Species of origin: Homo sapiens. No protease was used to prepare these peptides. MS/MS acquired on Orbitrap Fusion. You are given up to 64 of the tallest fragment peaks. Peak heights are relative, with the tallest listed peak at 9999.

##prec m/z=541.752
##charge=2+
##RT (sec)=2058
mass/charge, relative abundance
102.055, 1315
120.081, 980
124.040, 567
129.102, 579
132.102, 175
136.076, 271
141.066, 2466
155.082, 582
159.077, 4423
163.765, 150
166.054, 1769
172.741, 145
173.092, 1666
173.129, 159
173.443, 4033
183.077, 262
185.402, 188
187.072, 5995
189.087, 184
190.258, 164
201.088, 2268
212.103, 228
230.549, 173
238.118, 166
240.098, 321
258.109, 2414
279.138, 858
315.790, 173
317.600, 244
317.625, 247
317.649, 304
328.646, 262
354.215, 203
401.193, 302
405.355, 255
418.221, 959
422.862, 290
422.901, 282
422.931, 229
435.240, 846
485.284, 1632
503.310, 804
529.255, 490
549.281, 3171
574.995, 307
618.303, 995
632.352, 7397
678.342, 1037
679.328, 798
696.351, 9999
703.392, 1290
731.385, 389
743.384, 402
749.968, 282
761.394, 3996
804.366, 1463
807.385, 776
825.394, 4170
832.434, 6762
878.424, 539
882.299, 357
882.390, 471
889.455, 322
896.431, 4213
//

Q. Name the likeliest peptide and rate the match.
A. GEAEFNRIM[Oxidation]
Probability correct: 99%
Next best: none

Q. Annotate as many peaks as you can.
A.
| m/z | ion |
|---|---|
| 696.35 | y(5) |
| 632.35 | y(5)-CH4SO |
| 832.43 | y(7)-CH4SO |
| 187.07 | b(2) |
| 159.08 | a(2) |
| 896.43 | y(7) |
| 825.39 | y(6) |
| 761.39 | y(6)-CH4SO |
| 549.28 | y(4) |
| 258.11 | b(3) |
| 201.09 | int EA |
| 166.05 | y(1) |
| 173.09 | int EA-CO |
| 485.28 | y(4)-CH4SO |
| 804.37 | b(7) |
| 102.06 | E immonium |
| 120.08 | F immonium |
| 418.22 | int FNR |
| 279.14 | y(2) |
| 435.24 | y(3) |
| 679.33 | y(5)-NH3 |
| 807.39 | y(6)-H2O |
| 878.42 | y(7)-H2O |
| 240.10 | b(3)-H2O |
| 183.08 | int EA-H2O |

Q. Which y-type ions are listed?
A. y1, y2, y3, y4, y5, y6 and y7.

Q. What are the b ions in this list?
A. b2, b3 and b7.

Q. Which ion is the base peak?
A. m/z 696.351 is y(5): the last 5 residues (FNRIM), charge 1+.

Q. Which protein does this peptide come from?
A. Alpha-actinin-4 (ACTN4, O43707), residues 807 to 815.